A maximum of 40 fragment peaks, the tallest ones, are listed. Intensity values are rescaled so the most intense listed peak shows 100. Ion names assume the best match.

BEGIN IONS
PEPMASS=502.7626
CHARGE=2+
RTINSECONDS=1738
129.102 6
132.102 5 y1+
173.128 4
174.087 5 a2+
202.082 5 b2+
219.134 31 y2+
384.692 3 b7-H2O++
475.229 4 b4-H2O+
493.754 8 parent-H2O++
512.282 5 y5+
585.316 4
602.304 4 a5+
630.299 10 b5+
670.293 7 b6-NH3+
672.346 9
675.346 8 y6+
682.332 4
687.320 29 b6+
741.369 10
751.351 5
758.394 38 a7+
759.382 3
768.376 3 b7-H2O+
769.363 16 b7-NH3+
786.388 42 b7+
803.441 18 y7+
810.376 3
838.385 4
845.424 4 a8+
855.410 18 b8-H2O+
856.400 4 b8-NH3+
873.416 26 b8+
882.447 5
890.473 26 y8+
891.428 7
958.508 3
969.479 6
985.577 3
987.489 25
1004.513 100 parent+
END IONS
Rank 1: NSKYHGVSL
Assignment confidence: very strong, 99%
Intensity explained: 81%
From protein: Cyclin-A2 (CCNA2, P20248)
Protein positions: 415-423
Protein's organism: Homo sapiens
Observed mass: 1003.511 Da

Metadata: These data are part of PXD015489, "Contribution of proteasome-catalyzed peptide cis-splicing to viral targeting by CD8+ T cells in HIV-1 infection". Material from Homo sapiens was analysed. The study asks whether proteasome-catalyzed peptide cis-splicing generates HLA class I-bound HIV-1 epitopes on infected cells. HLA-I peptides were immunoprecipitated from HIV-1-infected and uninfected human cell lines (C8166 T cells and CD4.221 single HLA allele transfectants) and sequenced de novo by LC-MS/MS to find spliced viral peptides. The sample: strain: C8166; material: T cell line cells; treatment: uninfected; extract: HLA class I-bound peptides (W6/32 immunoprecipitation). Data were acquired on peptides that had not been treated with a protease. Acquisition was done on Orbitrap Fusion Lumos.